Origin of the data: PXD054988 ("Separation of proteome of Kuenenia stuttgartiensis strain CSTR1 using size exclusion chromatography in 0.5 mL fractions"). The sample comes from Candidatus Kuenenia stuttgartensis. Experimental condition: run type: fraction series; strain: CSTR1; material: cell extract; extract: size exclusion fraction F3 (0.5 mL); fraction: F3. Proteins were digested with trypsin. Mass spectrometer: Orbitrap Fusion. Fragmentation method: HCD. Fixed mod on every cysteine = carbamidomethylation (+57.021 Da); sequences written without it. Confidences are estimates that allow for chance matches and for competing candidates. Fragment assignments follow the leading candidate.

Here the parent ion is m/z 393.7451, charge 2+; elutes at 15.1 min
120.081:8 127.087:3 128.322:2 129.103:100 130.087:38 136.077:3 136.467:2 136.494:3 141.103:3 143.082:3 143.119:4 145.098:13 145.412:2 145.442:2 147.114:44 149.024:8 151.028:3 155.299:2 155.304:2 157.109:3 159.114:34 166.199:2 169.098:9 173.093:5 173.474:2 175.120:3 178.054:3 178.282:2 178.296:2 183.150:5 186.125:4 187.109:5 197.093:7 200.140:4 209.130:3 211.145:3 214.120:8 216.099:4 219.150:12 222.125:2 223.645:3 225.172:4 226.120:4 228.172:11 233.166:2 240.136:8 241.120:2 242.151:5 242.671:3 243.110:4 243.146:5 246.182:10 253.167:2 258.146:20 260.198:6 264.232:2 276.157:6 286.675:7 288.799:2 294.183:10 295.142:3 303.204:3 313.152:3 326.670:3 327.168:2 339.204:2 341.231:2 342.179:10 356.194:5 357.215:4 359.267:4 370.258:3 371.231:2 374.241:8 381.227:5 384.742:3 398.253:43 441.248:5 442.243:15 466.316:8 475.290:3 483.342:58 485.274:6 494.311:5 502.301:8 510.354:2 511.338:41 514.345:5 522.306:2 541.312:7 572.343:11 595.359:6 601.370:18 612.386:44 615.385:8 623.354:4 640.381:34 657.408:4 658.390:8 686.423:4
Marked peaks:
mz,ion
129.103,y1-H2O
130.087,y1-NH3
147.114,y1
242.151,int LAG
253.167,b2-NH3
258.146,y2-H2O
276.157,y2
341.231,b3
370.258,a4
371.231,y3-H2O
381.227,b4-NH3
384.742,p-H2O(2+)
398.253,b4
483.342,a5
494.311,b5-NH3
511.338,b5
612.386,a6
623.354,b6-NH3
640.381,b6
Assignment: RLAGIEK
ID confidence: fairly high
Alternatives: n/a
Modified residues: none; Mass error: -0.4 ppm; Cleavages seen: 4 of 6; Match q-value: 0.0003; Source protein: Putative hydroxylamine oxidoreductase hao (hao_2, A0A2C9CG41); Position in protein: 535-541; Protein's organism: Kuenenia stuttgartiensis; Residues whose order the peaks leave open: R1-A3
Likely co-fragmented peptide: TALQNIK/2 at m/z 394.24, with b2 173.093, y2 260.198, y3 374.241, y4 502.301, y5 615.385, y6 686.423